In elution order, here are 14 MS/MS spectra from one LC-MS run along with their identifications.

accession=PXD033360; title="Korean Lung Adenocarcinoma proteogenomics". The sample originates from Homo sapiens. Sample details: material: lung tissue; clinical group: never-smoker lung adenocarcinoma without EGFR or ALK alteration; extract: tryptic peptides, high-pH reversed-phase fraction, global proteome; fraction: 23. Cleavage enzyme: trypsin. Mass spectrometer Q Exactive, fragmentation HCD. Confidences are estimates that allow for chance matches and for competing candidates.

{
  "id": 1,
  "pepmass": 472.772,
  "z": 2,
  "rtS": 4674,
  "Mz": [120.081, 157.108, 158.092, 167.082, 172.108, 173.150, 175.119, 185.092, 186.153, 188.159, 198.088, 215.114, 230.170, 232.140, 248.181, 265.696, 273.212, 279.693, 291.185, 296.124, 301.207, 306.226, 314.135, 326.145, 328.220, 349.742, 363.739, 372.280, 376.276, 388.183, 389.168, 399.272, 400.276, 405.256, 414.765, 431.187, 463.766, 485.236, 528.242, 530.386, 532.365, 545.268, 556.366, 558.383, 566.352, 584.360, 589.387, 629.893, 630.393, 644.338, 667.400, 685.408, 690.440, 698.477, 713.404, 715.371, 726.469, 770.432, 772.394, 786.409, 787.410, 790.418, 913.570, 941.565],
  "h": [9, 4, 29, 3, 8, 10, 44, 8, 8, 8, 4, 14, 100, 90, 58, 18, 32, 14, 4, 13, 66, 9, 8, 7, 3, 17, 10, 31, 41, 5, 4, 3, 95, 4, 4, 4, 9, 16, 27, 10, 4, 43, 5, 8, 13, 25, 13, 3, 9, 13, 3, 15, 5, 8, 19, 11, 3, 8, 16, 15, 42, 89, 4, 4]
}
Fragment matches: [(175.119, "y1"), (232.140, "y2"), (545.268, "y5"), (644.338, "y6"), (301.207, "b1"), (400.276, "b2"), (584.360, "b4"), (713.404, "b5"), (770.432, "b6"), (157.108, "y1-H2O"), (158.092, "y1-NH3"), (215.114, "y2-NH3"), (431.187, "y4-NH3"), (528.242, "y5-NH3"), (566.352, "b4-H2O"), (273.212, "a1"), (372.280, "a2"), (556.366, "a4"), (685.408, "a5"), (463.766, "precursor-H2O++"), (167.082, "PS-H2O internal"), (185.092, "PS internal"), (296.124, "PSE-H2O internal"), (314.135, "PSE internal"), (230.170, "intact tag")]
Proposed sequence: (tmt)-AVPSEGR, good, 95%
Molecular formula: C37[13C]4H70N11[15N]O13
Monoisotopic mass: 943.5290 Da
Bond coverage: 5 of 6
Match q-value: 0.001

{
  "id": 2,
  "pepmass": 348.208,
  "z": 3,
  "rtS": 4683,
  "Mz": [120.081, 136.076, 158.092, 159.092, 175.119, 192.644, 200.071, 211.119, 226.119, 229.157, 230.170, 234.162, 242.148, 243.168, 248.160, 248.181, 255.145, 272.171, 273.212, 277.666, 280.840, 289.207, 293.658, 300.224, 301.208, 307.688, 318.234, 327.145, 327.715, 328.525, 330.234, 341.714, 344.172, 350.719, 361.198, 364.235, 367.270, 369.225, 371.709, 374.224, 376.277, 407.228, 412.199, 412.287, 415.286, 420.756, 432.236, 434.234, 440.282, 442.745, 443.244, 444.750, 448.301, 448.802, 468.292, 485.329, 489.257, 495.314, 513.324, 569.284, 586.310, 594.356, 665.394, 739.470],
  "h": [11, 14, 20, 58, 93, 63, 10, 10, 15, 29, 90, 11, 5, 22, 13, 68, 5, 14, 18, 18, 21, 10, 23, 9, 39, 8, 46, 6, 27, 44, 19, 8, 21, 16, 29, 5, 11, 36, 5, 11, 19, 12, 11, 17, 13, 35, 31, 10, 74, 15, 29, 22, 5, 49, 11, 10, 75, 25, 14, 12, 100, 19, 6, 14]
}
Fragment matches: [(175.119, "y1"), (361.198, "y2"), (432.236, "y3"), (489.257, "y4"), (586.310, "y5"), (293.658, "y5++"), (371.709, "y6++"), (301.208, "b1"), (229.157, "b2++"), (341.714, "b5++"), (158.092, "y1-NH3"), (344.172, "y2-NH3"), (569.284, "y5-NH3"), (440.282, "b2-NH3"), (594.356, "b4-NH3"), (665.394, "b5-NH3"), (273.212, "a1"), (226.119, "PGA internal"), (412.199, "PGAW internal"), (159.092, "imm. W"), (230.170, "intact tag")]
Proposed sequence: (tmt)-ARPGAWR, firm, 99%
Molecular formula: C44[13C]4H76N15[15N]O10
Monoisotopic mass: 1041.6035 Da
Bond coverage: 6 of 6
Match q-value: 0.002

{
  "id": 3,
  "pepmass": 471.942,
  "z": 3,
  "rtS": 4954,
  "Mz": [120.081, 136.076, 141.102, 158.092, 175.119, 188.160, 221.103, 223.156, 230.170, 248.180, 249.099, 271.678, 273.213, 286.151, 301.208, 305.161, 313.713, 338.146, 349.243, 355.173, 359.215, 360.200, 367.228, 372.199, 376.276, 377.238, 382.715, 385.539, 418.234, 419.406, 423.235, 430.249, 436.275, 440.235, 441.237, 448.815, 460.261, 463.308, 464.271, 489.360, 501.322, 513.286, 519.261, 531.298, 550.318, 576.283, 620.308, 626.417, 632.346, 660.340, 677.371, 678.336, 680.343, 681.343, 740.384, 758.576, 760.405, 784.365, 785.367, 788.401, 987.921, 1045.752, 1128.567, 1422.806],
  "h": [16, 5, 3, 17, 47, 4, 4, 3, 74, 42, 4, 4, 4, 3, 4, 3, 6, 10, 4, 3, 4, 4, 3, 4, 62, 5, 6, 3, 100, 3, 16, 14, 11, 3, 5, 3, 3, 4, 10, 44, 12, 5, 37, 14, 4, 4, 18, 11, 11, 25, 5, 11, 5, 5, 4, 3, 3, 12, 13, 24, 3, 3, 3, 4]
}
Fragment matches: [(376.276, "y1"), (489.360, "y2"), (626.417, "y3"), (313.713, "y3++"), (301.208, "b1"), (430.249, "b2"), (531.298, "b3"), (660.340, "b4"), (788.401, "b5"), (513.286, "b3-H2O"), (273.213, "a1"), (632.346, "a4"), (760.405, "a5"), (230.170, "intact tag")]
Proposed sequence: (tmt)-AETEQHIK(tmt), firm, 99%
Molecular formula: C56[13C]8H106N14[15N]2O19
Monoisotopic mass: 1412.8029 Da
Bond coverage: 7 of 7
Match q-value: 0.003

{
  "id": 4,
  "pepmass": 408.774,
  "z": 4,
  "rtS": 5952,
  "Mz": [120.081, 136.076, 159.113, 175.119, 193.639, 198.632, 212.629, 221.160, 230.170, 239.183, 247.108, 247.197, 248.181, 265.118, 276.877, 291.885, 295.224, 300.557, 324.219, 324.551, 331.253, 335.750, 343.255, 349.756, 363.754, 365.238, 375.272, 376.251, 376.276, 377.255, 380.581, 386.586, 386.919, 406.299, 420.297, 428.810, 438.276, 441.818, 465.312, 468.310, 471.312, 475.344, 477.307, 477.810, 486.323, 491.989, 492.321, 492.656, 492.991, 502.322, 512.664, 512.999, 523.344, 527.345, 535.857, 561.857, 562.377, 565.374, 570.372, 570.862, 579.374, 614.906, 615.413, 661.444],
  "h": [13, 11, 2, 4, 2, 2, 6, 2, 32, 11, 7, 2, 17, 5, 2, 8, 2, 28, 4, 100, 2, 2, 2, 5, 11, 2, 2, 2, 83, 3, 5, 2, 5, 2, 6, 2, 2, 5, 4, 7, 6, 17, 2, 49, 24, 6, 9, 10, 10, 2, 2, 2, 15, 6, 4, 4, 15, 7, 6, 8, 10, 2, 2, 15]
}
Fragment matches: [(376.276, "y1"), (475.344, "y2"), (562.377, "y3"), (661.444, "y4"), (193.639, "b1++"), (428.810, "b3++"), (486.323, "b4++"), (324.551, "b4+++"), (535.857, "b5++"), (579.374, "b6++"), (386.586, "b6+++"), (614.906, "y7-H2O++"), (363.754, "b2-NH3++"), (420.297, "b3-NH3++"), (477.810, "b4-NH3++"), (527.345, "b5-NH3++"), (570.372, "b6-H2O++"), (570.862, "b6-NH3++"), (230.170, "intact tag"), (615.413, "y7-H2O++ M+1")]
Proposed sequence: (tmt)-RK(tmt)LDVSVK(tmt), firm, 98%
Molecular formula: C65[13C]12H137N16[15N]3O18
Monoisotopic mass: 1631.0703 Da
Bond coverage: 6 of 7
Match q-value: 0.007

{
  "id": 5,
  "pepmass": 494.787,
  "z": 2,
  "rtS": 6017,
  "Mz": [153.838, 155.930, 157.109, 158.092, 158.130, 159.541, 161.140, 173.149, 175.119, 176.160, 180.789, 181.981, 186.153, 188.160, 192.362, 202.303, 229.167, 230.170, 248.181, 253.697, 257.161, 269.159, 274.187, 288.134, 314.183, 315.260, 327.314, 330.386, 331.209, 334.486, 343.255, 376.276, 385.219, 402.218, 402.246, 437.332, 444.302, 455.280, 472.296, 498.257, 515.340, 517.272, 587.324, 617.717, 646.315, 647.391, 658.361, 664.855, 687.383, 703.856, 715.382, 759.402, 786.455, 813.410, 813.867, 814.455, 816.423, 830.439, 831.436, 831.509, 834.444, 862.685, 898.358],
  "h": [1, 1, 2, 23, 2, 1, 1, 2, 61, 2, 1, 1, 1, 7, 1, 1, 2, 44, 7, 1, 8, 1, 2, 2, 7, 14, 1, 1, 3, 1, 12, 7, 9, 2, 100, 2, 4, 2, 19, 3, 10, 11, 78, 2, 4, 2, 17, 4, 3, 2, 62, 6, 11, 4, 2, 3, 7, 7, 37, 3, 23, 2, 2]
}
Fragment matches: [(175.119, "y1"), (274.187, "y2"), (331.209, "y3"), (402.246, "y4"), (517.272, "y5"), (646.315, "y6"), (343.255, "b1"), (472.296, "b2"), (587.324, "b3"), (658.361, "b4"), (715.382, "b5"), (814.455, "b6"), (157.109, "y1-H2O"), (158.092, "y1-NH3"), (257.161, "y2-NH3"), (314.183, "y3-NH3"), (385.219, "y4-NH3"), (315.260, "a1"), (444.302, "a2"), (687.383, "a5"), (786.455, "a6"), (230.170, "intact tag")]
Proposed sequence: (tmt)-LEDAGVR, firm, 99%
Molecular formula: C39[13C]4H74N11[15N]O14
Monoisotopic mass: 987.5552 Da
Bond coverage: 6 of 6
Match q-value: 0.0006

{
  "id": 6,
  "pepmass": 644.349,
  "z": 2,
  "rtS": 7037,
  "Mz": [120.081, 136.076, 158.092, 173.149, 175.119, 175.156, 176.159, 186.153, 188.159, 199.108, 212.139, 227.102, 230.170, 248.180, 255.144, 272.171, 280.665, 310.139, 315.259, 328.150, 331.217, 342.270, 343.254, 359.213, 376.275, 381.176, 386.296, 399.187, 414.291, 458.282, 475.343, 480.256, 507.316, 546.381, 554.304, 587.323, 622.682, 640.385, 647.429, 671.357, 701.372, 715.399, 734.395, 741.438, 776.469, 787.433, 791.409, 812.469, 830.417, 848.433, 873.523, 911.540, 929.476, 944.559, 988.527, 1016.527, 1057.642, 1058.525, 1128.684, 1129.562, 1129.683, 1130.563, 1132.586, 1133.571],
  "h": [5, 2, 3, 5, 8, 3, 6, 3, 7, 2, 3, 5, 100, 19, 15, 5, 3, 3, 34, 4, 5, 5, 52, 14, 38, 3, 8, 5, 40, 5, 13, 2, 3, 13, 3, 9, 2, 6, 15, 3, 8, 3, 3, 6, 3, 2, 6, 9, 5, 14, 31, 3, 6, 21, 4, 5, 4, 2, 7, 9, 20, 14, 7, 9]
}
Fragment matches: [(175.119, "y1"), (272.171, "y2"), (554.304, "y6"), (701.372, "y7"), (830.417, "y8"), (929.476, "y9"), (359.213, "b1"), (458.282, "b2"), (587.323, "b3"), (734.395, "b4"), (791.409, "b5"), (848.433, "b6"), (1016.527, "b8"), (158.092, "y1-NH3"), (255.144, "y2-NH3"), (480.256, "y5-NH3"), (331.217, "a1"), (988.527, "a8"), (120.081, "imm. F"), (230.170, "intact tag")]
Proposed sequence: (tmt)-EVEFGGPAPR, firm, 99%
Molecular formula: C55[13C]4H91N14[15N]O17
Monoisotopic mass: 1286.6822 Da
Bond coverage: 8 of 9
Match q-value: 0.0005

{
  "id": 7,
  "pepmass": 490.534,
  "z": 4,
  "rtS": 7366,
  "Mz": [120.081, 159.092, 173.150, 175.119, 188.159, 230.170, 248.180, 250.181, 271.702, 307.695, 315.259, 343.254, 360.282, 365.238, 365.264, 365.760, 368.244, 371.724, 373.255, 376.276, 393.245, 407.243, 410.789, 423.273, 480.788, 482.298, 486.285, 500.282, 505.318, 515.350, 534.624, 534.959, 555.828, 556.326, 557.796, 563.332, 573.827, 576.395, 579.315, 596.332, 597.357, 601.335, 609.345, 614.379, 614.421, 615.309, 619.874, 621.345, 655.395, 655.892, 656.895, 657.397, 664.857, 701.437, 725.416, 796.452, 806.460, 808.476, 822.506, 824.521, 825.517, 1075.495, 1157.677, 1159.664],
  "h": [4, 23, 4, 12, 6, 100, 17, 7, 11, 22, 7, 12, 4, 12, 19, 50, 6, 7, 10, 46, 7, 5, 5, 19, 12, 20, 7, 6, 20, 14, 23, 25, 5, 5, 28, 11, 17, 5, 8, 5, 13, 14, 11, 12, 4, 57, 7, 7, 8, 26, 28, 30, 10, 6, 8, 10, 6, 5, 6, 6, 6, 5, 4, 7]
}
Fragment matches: [(376.276, "y1"), (365.760, "y4++"), (423.273, "y5++"), (480.788, "y6++"), (573.827, "y7++"), (609.345, "y8++"), (343.254, "b1"), (250.181, "b2++"), (614.379, "b3"), (307.695, "b3++"), (371.724, "b4++"), (407.243, "b5++"), (500.282, "b6++"), (557.796, "b7++"), (615.309, "b8++"), (515.350, "y2-NH3"), (614.421, "y3-NH3"), (664.857, "y9-NH3++"), (597.357, "b3-NH3"), (725.416, "b4-NH3"), (796.452, "b5-NH3"), (315.259, "a1"), (159.092, "imm. W"), (230.170, "intact tag")]
Proposed sequence: (tmt)-IRDQAWDDVVRK(tmt), firm, 99%
Molecular formula: C81[13C]8H145N23[15N]2O24
Monoisotopic mass: 1958.1103 Da
Bond coverage: 9 of 11
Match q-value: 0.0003

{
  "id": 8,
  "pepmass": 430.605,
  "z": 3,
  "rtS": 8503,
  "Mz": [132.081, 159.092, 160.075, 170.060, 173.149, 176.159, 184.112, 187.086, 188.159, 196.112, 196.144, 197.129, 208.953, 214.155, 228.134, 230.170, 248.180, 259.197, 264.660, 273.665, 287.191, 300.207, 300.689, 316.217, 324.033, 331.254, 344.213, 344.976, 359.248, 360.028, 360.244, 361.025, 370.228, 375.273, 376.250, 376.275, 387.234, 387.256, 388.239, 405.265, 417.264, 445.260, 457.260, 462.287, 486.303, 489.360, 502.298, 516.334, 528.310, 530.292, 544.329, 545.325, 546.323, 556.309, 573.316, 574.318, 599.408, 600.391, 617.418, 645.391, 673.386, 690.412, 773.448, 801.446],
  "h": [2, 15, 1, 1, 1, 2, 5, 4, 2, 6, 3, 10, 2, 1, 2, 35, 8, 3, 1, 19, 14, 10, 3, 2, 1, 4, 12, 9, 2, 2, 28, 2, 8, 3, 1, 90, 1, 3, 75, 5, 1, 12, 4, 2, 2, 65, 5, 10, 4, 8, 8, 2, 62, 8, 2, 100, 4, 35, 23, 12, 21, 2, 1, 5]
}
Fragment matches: [(376.275, "y1"), (489.360, "y2"), (617.418, "y3"), (287.191, "b1"), (388.239, "b2"), (574.318, "b3"), (673.386, "b4"), (801.446, "b5"), (359.248, "y1-NH3"), (599.408, "y3-H2O"), (600.391, "y3-NH3"), (370.228, "b2-H2O"), (556.309, "b3-H2O"), (259.197, "a1"), (360.244, "a2"), (546.323, "a3"), (645.391, "a4"), (773.448, "a5"), (228.134, "VQ internal"), (159.092, "imm. W"), (230.170, "intact tag")]
Proposed sequence: (tmt)-GTWVQLK(tmt), firm, 99%
Molecular formula: C55[13C]8H102N12[15N]2O14
Monoisotopic mass: 1288.7909 Da
Bond coverage: 6 of 6
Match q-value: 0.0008

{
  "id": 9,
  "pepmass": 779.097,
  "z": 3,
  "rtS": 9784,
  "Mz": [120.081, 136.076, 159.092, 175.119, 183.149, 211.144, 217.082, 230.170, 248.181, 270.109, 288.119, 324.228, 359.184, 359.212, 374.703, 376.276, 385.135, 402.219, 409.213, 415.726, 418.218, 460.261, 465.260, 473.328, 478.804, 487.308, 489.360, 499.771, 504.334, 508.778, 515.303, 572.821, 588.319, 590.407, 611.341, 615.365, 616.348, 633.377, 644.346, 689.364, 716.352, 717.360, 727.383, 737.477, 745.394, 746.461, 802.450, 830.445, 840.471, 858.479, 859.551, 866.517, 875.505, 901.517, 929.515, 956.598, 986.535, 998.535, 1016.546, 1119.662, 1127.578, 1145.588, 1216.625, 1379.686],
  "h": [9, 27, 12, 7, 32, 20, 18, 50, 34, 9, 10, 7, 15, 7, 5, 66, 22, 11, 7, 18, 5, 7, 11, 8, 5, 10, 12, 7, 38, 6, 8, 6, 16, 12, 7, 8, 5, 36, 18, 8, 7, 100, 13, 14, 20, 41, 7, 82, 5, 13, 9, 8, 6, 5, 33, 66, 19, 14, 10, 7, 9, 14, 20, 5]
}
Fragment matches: [(376.276, "y1"), (504.334, "y2"), (633.377, "y3"), (746.461, "y4"), (859.551, "y5"), (956.598, "y6"), (478.804, "y6++"), (1119.662, "y7"), (359.212, "b1"), (460.261, "b2"), (588.319, "b3"), (717.360, "b4"), (830.445, "b5"), (929.515, "b6"), (1016.546, "b7"), (1145.588, "b8"), (1216.625, "b9"), (1379.686, "b10"), (487.308, "y2-NH3"), (615.365, "y3-H2O"), (616.348, "y3-NH3"), (998.535, "b7-H2O"), (1127.578, "b8-H2O"), (689.364, "a4"), (802.450, "a5"), (901.517, "a6"), (183.149, "PI-CO internal"), (211.144, "PI internal"), (217.082, "SE internal"), (270.109, "SEA-H2O internal"), (288.119, "SEA internal"), (324.228, "PIL internal"), (136.076, "imm. Y"), (230.170, "intact tag")]
Proposed sequence: (tmt)-ETQELVSEAYPILEQK(tmt), firm, 99%
Molecular formula: C99[13C]8H173N21[15N]2O34
Monoisotopic mass: 2334.2724 Da
Bond coverage: 15 of 15
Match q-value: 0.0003

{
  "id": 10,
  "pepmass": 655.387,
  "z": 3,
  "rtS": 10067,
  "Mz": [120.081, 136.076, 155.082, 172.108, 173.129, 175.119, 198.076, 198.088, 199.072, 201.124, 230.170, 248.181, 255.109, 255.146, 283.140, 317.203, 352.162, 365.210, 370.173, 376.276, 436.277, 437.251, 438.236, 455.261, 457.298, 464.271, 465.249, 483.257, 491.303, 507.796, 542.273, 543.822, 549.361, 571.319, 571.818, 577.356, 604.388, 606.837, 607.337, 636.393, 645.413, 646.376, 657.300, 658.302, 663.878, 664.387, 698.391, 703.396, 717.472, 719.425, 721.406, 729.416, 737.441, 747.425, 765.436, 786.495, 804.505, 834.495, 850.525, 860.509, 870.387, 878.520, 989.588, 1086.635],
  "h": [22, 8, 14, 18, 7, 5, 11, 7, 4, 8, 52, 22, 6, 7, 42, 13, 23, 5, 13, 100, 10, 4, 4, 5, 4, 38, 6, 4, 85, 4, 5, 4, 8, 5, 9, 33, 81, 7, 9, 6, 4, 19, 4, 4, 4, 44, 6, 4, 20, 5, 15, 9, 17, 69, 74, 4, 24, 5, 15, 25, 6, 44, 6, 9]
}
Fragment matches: [(376.276, "y1"), (491.303, "y2"), (604.388, "y3"), (717.472, "y4"), (804.505, "y5"), (989.588, "y7"), (1086.635, "y8"), (543.822, "y8++"), (317.203, "b1"), (464.271, "b2"), (577.356, "b3"), (664.387, "b4"), (765.436, "b5"), (878.520, "b6"), (786.495, "y5-H2O"), (646.376, "b4-H2O"), (747.425, "b5-H2O"), (860.509, "b6-H2O"), (436.277, "a2"), (549.361, "a3"), (636.393, "a4"), (737.441, "a5"), (850.525, "a6"), (155.082, "PG internal"), (173.129, "LS-CO internal"), (201.124, "LS internal"), (283.140, "PGQ internal"), (370.173, "PGQS internal"), (483.257, "PGQSL internal"), (120.081, "imm. F"), (230.170, "intact tag")]
Proposed sequence: (tmt)-SFLSTLPGQSLIDK(tmt), firm, 99%
Molecular formula: C84[13C]8H152N18[15N]2O26
Monoisotopic mass: 1963.1396 Da
Bond coverage: 12 of 13
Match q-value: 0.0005

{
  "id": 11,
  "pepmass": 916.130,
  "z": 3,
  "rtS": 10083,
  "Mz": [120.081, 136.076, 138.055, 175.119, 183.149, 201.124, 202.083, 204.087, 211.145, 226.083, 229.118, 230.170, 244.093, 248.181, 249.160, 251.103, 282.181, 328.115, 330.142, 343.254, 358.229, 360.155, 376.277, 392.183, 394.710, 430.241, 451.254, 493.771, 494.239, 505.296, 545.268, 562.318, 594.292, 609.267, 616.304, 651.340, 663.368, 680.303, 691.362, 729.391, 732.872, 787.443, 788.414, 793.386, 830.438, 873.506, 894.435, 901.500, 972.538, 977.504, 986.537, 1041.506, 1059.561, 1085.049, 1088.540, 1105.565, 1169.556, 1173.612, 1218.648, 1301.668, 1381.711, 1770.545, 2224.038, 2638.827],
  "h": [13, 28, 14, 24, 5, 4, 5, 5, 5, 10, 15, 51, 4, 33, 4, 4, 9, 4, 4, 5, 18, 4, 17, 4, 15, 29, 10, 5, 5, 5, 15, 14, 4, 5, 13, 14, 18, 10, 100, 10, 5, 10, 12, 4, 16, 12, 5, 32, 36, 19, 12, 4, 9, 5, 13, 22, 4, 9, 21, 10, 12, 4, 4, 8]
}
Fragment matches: [(175.119, "y1"), (494.239, "y4"), (609.267, "y5"), (680.303, "y6"), (793.386, "y7"), (894.435, "y8"), (1041.506, "y9"), (1169.556, "y10"), (358.229, "b1"), (505.296, "b2"), (562.318, "b3"), (691.362, "b4"), (788.414, "b5"), (901.500, "b6"), (972.538, "b7"), (1059.561, "b8"), (1173.612, "b9"), (1301.668, "b10"), (430.241, "y4-CH4SO"), (545.268, "y5-CH4SO"), (616.304, "y6-CH4SO"), (729.391, "y7-CH4SO"), (830.438, "y8-CH4SO"), (977.504, "y9-CH4SO"), (1105.565, "y10-CH4SO"), (1218.648, "y11-CH4SO"), (1381.711, "y12-CH4SO"), (663.368, "a4"), (873.506, "a6"), (183.149, "PL-CO internal"), (202.083, "SN internal"), (211.145, "PL internal"), (282.181, "PLA internal"), (330.142, "SNQ internal"), (120.081, "imm. F"), (136.076, "imm. Y"), (230.170, "intact tag")]
Proposed sequence: (tmt)-QFGEPLASNQYLQFTLADM(ox)ATR, firm, 99%
Molecular formula: C119[13C]4H189N30[15N]O38S
Monoisotopic mass: 2745.3635 Da
Bond coverage: 18 of 21
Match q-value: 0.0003

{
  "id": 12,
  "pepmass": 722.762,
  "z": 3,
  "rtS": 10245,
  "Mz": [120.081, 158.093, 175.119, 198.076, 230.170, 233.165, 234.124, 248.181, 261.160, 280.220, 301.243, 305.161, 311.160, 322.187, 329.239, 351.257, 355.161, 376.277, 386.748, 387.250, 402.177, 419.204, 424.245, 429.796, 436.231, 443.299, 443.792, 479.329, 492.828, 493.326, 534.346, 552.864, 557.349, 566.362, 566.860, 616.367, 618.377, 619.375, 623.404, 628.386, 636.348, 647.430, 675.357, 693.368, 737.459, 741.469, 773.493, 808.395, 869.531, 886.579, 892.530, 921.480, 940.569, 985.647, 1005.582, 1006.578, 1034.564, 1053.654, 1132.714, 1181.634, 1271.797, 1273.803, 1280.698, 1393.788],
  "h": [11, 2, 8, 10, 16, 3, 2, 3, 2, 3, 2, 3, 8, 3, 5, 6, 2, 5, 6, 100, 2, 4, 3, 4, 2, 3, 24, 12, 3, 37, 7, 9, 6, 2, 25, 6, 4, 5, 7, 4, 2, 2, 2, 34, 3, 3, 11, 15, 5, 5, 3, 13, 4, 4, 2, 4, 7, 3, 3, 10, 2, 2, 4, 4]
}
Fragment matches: [(175.119, "y1"), (322.187, "y2"), (436.231, "y3"), (636.348, "y5"), (693.368, "y6"), (808.395, "y7"), (921.480, "y8"), (1034.564, "y9"), (1181.634, "y10"), (1280.698, "y11"), (1393.788, "y12"), (773.493, "b3"), (387.250, "b3++"), (886.579, "b4"), (443.792, "b4++"), (985.647, "b5"), (493.326, "b5++"), (1132.714, "b6"), (566.860, "b6++"), (623.404, "b7++"), (737.459, "b9++"), (158.093, "y1-NH3"), (305.161, "y2-NH3"), (419.204, "y3-NH3"), (675.357, "y6-H2O"), (233.165, "FL-CO internal"), (261.160, "FL internal"), (120.081, "imm. F"), (230.170, "intact tag")]
Proposed sequence: (tmt)-K(tmt)ADIVFLLDGSINFR, firm, 99%
Molecular formula: C95[13C]8H166N22[15N]2O26
Monoisotopic mass: 2165.2614 Da
Bond coverage: 11 of 14
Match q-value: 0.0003

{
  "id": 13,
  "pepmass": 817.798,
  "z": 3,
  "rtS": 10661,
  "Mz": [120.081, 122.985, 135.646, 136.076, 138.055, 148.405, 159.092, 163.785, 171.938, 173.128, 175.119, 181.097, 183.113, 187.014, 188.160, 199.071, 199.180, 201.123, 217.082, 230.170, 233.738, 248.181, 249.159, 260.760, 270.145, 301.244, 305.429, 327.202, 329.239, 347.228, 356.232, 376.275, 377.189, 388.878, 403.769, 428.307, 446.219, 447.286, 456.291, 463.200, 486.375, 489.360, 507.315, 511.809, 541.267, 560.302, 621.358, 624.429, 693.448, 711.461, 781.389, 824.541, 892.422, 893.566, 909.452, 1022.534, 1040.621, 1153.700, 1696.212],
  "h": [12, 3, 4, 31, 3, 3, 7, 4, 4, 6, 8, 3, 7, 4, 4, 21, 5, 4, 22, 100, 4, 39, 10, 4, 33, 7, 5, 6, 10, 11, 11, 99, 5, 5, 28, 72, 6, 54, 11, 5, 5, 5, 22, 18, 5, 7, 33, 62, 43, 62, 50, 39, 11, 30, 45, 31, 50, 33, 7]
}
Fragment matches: [(376.275, "y1"), (507.315, "y2"), (621.358, "y3"), (781.389, "y4"), (909.452, "y5"), (1022.534, "y6"), (329.239, "b1"), (428.307, "b2"), (624.429, "b4"), (711.461, "b5"), (824.541, "b6"), (1040.621, "b8"), (1153.700, "b9"), (892.422, "y5-NH3"), (693.448, "b5-H2O"), (893.566, "b7-H2O"), (301.244, "a1"), (173.128, "SL-CO internal"), (183.113, "SL-H2O internal"), (199.071, "SE-H2O internal"), (201.123, "SL internal"), (217.082, "SE internal"), (136.076, "imm. Y"), (230.170, "intact tag")]
Proposed sequence: (tmt)-VVPVSLSELYLLQC(cam)NMK(tmt), firm, 99%
Molecular formula: C105[13C]8H189N23[15N]2O30S2
Monoisotopic mass: 2450.3683 Da
Bond coverage: 13 of 16
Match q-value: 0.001

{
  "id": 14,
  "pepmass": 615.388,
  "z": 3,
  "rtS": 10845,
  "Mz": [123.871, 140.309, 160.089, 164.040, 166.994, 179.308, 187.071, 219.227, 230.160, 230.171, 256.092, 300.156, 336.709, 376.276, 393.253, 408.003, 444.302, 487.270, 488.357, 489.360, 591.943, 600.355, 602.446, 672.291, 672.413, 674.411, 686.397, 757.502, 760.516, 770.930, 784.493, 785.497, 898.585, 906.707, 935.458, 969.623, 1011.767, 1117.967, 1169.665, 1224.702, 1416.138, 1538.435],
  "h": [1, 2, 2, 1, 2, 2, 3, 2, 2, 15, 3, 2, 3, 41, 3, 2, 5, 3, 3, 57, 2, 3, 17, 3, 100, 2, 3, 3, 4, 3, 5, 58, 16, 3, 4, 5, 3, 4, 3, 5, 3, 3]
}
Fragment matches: [(376.276, "y1"), (489.360, "y2"), (602.446, "y3"), (760.516, "y5"), (444.302, "b2"), (672.413, "b4"), (785.497, "b5"), (898.585, "b6"), (969.623, "b7"), (1224.702, "b10-H2O"), (757.502, "a5"), (187.071, "AD internal"), (300.156, "LAD internal"), (230.171, "intact tag")]
Proposed sequence: (tmt)-TLLDILADGTILK(tmt), firm, 99%
Molecular formula: C79[13C]8H152N16[15N]2O24
Monoisotopic mass: 1843.1436 Da
Bond coverage: 9 of 12
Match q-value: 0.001